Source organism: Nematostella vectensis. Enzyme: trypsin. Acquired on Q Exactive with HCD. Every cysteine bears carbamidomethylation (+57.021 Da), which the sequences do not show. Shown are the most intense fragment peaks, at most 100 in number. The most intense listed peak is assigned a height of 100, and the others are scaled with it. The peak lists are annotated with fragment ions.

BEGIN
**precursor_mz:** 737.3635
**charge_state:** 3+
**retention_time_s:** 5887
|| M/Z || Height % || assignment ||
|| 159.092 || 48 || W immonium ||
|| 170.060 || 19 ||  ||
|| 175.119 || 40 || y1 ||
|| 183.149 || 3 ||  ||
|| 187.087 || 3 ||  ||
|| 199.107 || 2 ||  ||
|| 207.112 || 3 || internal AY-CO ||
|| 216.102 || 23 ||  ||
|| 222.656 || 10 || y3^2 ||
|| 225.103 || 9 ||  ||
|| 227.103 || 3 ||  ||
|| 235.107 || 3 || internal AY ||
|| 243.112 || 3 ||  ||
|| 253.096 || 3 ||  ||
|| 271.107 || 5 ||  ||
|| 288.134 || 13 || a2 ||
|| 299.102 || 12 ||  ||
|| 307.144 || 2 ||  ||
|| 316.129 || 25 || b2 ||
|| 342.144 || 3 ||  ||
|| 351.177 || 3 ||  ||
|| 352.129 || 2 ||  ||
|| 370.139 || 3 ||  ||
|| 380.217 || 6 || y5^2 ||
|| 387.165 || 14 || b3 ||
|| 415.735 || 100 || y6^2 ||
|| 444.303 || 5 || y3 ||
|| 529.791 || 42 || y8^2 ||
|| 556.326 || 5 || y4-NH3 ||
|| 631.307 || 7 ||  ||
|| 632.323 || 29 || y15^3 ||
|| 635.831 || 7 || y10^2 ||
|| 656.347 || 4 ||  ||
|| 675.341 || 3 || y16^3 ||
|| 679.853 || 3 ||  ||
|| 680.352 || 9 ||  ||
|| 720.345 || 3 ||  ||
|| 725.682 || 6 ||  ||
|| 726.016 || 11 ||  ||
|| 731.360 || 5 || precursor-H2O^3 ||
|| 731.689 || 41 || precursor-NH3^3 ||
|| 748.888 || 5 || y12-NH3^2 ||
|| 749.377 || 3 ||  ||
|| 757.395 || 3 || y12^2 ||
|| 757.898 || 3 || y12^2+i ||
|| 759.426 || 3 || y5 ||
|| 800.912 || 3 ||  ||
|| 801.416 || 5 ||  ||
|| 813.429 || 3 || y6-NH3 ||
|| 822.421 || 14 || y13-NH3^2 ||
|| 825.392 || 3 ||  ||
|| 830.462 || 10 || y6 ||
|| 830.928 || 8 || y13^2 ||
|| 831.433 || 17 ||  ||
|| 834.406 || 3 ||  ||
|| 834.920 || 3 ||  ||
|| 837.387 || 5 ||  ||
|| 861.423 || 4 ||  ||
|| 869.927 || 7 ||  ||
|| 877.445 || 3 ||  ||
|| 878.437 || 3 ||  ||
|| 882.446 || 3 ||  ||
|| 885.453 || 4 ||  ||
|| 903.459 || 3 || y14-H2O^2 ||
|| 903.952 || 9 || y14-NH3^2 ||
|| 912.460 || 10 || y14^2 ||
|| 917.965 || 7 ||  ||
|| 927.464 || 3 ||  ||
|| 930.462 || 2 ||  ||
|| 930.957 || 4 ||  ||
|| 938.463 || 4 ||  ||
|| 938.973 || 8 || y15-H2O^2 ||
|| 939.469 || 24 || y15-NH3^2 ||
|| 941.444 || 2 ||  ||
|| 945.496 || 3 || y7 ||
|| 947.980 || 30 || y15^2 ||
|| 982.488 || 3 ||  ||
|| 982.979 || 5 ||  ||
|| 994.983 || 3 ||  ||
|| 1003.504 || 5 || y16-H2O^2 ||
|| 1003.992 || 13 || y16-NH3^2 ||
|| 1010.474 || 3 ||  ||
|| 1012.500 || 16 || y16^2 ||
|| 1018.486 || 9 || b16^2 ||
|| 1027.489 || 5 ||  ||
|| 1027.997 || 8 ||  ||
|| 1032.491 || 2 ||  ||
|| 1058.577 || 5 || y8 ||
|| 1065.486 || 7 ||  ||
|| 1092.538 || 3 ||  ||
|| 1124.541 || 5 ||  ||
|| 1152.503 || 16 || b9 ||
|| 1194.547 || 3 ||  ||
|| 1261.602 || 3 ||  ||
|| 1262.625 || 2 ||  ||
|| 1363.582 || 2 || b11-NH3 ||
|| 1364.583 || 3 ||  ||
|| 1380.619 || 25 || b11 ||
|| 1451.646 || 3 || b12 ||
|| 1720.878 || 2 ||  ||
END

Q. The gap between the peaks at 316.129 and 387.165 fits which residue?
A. The separation is 71.036, consistent with alanine (A) at residue mass 71.037.

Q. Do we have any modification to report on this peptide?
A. No, none to report.

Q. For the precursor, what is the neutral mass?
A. 2209.069 Da, i.e. (m/z − 1.00728) × 3.

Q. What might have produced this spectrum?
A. WEAYFSRPDIDAWELRR (secure, 99%)